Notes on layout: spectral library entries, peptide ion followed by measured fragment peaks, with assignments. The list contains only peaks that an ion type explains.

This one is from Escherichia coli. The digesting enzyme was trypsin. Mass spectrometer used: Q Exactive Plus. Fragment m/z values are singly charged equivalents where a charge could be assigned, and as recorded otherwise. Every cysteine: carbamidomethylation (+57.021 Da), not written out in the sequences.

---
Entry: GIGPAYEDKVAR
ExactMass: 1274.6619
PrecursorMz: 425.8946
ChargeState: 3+
peak_mz: [127.087, 136.075, 141.102, 143.118, 155.081, 169.097, 171.113, 175.119, 226.118, 228.135, 246.155, 345.225, 369.193, 389.183, 473.320, 588.345, 699.382, 717.389, 880.451, 951.489, 1048.544, 1087.545, 1105.563]
intensity: [152, 43, 27, 863, 168, 38, 125, 55, 116, 27, 44, 67, 15, 16, 85, 119, 12, 256, 422, 482, 364, 44, 1000]
assignment: ["int(GP-CO)", "imm(Y)", "int(PA-CO)", "a2", "int(GP)", "int(PA)", "b2", "y1", "int(GPA)", "b3", "y2", "y3", "y10+++", "int(GPAY)", "y4", "y5", "y6-H2O", "y6", "y7", "y8", "y9", "y10-H2O", "y10"]
How sure: 99%